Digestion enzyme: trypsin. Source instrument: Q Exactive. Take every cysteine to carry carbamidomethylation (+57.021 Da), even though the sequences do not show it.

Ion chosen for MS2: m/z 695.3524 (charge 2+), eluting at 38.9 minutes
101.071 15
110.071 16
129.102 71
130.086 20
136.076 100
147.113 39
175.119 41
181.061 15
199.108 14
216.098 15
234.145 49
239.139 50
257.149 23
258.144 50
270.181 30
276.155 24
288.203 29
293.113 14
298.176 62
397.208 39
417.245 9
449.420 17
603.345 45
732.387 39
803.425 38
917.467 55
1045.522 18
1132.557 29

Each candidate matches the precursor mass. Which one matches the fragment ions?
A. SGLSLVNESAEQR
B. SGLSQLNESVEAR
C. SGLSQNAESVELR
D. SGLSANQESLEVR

Answer: C

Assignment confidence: 99%
Ions assigned: 917.467: y8; 258.144: b3; 603.345: y5; 175.119: y1; 732.387: y6; 803.425: y7; 288.203: y2; 1132.557: y10; 1045.522: y9; 101.071: immonium Q; 417.245: y3